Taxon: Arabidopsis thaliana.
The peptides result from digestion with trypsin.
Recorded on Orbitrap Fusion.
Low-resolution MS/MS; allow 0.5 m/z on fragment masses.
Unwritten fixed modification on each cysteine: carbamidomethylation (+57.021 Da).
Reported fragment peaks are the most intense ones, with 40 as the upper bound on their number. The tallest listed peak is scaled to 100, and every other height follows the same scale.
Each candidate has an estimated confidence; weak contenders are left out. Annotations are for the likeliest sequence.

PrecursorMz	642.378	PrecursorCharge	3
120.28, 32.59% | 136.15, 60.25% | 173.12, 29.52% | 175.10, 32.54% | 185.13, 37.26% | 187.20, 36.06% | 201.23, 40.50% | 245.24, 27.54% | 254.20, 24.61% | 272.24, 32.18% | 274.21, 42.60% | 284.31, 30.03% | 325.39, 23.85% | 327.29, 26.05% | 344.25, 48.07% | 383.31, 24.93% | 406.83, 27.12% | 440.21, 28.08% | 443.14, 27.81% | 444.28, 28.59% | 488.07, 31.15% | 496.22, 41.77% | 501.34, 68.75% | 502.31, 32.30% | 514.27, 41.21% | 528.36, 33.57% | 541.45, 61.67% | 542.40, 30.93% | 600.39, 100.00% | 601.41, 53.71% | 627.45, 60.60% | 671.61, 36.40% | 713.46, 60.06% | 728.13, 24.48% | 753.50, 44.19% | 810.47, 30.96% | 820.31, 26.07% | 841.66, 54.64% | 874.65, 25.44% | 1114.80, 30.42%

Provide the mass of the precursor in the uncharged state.
That works out to 1924.112 Da: (m/z − 1.00728) × 3.

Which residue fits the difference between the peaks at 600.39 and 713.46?
The gap comes to 113.07. The residue that fits is leucine or isoleucine (L/I), residue mass 113.08.

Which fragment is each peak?
mz,ion
600.39,y5
501.34,y4
627.45,b6
713.46,y6
841.66,y7
274.21,y2
514.27,y9++
185.13,b2
528.36,b5
120.28,imm F
175.10,y1
254.20,a3

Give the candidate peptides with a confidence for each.
LAPFVVAISGEQLVNIVR
Certainty: very high, 99%
Alternative assignments: -